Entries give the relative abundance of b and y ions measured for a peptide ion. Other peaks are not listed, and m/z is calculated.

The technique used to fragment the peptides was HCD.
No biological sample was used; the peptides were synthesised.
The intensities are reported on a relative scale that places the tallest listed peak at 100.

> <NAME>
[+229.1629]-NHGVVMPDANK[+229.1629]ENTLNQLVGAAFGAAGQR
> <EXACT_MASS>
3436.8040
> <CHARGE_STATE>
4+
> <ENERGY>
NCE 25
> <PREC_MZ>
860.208
#,M/Z,int (%),Annotation
1,175.1190,2,y1+
2,319.1846,4,b4++
3,353.6852,1,y7++
4,360.1990,8,y3+
5,368.7188,13,b5++
6,431.2361,6,y4+
7,434.2390,9,b6++
8,502.2732,6,y5+
9,502.7672,4,y11++
10,540.2789,2,b8++
11,559.2947,31,y6+
12,575.7975,1,b9++
13,622.3295,1,b13+++
14,637.3619,2,b4+
15,656.0121,7,b14+++
16,693.7068,4,b15+++
17,706.3631,33,y7+
18,731.7211,13,b16+++
19,736.4304,5,b5+
20,774.4073,100,b17+++
21,777.4002,22,y8+
22,811.4479,7,b11++
23,812.1019,61,b18+++
24,844.4474,1,y17++
25,845.1248,19,b19+++
26,848.4373,12,y9+
27,857.7874,1,y23+++
28,864.1319,21,b20+++
29,867.4708,9,b6+
30,875.9692,6,b12++
31,887.8110,13,b21+++
32,905.4588,71,y10+
33,911.4900,8,b22+++
34,932.9907,6,b13++
35,960.5128,1,b23+++
36,979.5200,1,b24+++
37,983.5145,6,b14++
38,1004.5272,33,y11+
39,1040.0565,16,b15++
40,1079.5505,1,b8+
41,1088.5714,1,b28+++
42,1097.0780,12,b16++
43,1117.6113,7,y12+
44,1161.1073,13,b17++
45,1217.6493,12,b18++
46,1245.6698,1,y13+
47,1267.1835,4,b19++
48,1286.1775,5,y23++
49,1295.6942,1,b20++
50,1359.7128,2,y14+
51,1366.7313,1,b22++

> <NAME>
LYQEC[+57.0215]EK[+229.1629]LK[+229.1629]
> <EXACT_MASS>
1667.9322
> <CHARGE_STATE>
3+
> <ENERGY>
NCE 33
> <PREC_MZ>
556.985
#,M/Z,int (%),Annotation
1,277.1547,13,b2+
2,376.2757,58,y1+
3,405.2133,5,b3+
4,423.8125,20,y3++
5,488.3338,15,y4++
6,489.3598,21,y2+
7,568.3491,55,y5++
8,632.8704,69,y6++
9,696.8997,100,y7++
10,778.4313,22,y8++

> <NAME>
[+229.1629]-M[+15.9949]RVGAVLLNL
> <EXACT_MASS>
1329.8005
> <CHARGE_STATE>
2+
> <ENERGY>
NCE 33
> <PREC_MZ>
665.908
#,M/Z,int (%),Annotation
1,132.1019,5,y1+
2,246.1448,51,y2+
3,359.2289,12,y3+
4,377.2056,2,b1+
5,380.7205,3,b5++
6,430.2547,16,b6++
7,472.3130,6,y4+
8,486.7967,57,b7++
9,533.3067,3,b2+
10,543.3387,83,b8++
11,600.3602,100,b9++
12,632.3751,3,b3+
13,760.4337,2,b5+
14,859.5021,8,b6+
15,954.6095,6,y9+
16,972.5862,17,b7+
17,1085.6703,15,b8+
18,1199.7131,2,b9+

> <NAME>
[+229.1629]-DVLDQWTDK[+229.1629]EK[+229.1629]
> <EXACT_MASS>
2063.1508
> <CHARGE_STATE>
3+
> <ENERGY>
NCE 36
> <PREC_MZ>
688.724
#,M/Z,int (%),Annotation
1,345.1971,35,b1+
2,376.2757,57,y1+
3,431.7917,100,y3++
4,444.2656,26,b2+
5,489.3052,13,y4++
6,505.3183,4,y2+
7,539.8290,4,y5++
8,557.3496,22,b3+
9,632.8687,9,y6++
10,672.3766,87,b4+
11,696.8980,61,y7++
12,754.4115,17,y8++
13,800.4351,17,b5+
14,810.9535,22,y9++
15,844.9484,9,b10++
16,860.4877,22,y10++
17,977.6031,4,y4+
18,1078.6509,17,y5+
19,1202.5891,35,b8+

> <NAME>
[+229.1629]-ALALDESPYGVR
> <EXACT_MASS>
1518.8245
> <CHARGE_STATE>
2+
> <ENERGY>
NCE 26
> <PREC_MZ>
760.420
#,M/Z,int (%),Annotation
1,175.1190,29,y1+
2,274.1874,2,y2+
3,301.2073,40,b1+
4,331.2088,3,y3+
5,414.2914,36,b2+
6,485.3285,30,b3+
7,591.3250,10,y5+
8,598.4125,21,b4+
9,678.3569,54,y6+
10,713.4395,100,b5+
11,807.3995,99,y7+
12,842.4821,41,b6+
13,922.4265,21,y8+
14,929.5141,36,b7+
15,1035.5105,23,y9+
16,1106.5476,35,y10+
17,1189.6302,9,b9+
18,1219.6317,33,y11+
19,1246.6517,11,b10+
20,1345.7201,14,b11+